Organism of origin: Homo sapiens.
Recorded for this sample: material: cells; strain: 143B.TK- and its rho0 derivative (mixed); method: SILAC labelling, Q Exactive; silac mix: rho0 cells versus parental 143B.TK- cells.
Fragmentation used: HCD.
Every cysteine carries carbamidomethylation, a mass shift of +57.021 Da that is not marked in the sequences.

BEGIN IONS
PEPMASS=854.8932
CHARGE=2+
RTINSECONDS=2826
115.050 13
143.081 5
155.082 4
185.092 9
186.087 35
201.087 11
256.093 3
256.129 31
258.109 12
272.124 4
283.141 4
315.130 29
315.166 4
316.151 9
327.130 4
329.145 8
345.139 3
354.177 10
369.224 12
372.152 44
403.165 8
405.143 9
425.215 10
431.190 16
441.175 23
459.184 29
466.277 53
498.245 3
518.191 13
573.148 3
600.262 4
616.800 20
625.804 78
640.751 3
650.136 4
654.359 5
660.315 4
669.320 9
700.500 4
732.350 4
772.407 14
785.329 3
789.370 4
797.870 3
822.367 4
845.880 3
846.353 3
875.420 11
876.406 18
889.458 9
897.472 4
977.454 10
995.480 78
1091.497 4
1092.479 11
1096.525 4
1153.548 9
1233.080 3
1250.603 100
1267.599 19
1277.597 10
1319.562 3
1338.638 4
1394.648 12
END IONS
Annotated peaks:
369.224,y3
466.277,y4
654.359,y6
995.480,y9
498.245,y9++
1096.525,y10
1153.548,y11
1250.603,y12
625.804,y12++
669.320,y13++
1394.648,y14
797.870,y16++
115.050,b1
186.087,b2
315.130,b3
372.152,b4
459.184,b5
616.800,y12-H2O++
660.315,y13-H2O++
441.175,b5-H2O
431.190,a5
845.880,parent-H2O++
155.082,int PG
185.092,int SP
201.087,int AE
256.129,int PGT
258.109,int AEG
345.139,int AEGS
Ranked matches:
1. [Carbamyl]-AAEGSPGTPDESTPPPR (0.99)
Molecular formula: C70H109N21O29; Precursor error: +1.1 ppm; Matched intensity: 73%; Cleavages seen: 11 of 16; Protein's organism: Homo sapiens